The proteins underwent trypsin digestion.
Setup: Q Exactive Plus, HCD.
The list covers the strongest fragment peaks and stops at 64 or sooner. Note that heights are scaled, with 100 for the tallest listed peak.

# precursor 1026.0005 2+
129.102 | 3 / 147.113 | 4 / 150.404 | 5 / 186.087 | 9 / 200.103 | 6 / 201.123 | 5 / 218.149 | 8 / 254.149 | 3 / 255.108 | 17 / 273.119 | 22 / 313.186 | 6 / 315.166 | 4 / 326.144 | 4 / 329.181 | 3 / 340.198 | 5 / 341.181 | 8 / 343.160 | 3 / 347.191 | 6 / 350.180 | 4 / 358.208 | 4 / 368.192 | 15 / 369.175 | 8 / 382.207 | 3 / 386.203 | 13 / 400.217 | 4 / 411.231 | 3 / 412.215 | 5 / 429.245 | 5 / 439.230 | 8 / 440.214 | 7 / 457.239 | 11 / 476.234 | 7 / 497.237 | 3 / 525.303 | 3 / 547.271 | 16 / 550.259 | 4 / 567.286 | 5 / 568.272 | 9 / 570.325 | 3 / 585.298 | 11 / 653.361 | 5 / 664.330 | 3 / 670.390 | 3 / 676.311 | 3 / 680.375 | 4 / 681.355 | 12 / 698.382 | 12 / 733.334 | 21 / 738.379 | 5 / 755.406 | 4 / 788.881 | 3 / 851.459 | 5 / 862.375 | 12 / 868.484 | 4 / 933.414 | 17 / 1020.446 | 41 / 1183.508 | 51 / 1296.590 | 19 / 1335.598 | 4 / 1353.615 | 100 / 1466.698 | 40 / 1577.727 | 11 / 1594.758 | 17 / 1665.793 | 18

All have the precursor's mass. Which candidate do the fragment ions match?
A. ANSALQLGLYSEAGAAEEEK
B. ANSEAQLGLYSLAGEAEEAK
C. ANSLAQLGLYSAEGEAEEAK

Option: C; peptide: ANSLAQLGLYSAEGEAEEAK.

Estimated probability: 0.99
Fragment annotation: 1353.615 y13, 1183.508 y11, 1020.446 y10, 1466.698 y14, 273.119 b3, 733.334 y7, 1296.590 y12, 1665.793 y16, 255.108 b3-H2O, 1594.758 y15, 933.414 y9, 547.271 y5, 368.192 b4-H2O, 386.203 b4, 862.375 y8, 681.355 b7-NH3, 698.382 b7, 1577.727 y15-NH3, 457.239 b5, 585.298 b6, 186.087 b2, 568.272 b6-NH3, 439.230 b5-H2O, 369.175 b4-NH3, 218.149 y2, 476.234 y4, 440.214 b5-NH3, 200.103 int(AQ), 347.191 y3, 313.186 int(LAQ), 738.379 b8-NH3, 851.459 b9-NH3, 429.245 a5, 567.286 b6-H2O, 201.123 y2-NH3, 868.484 b9, 680.375 b7-H2O, 147.113 y1, 315.166 int(NSL), 755.406 b8, 358.208 a4, 1335.598 y13-H2O, 400.217 int(SLAQ), 129.102 y1-H2O, 670.390 a7, 329.181 y3-H2O, 676.311 y6, 788.881 y15-H2O²⁺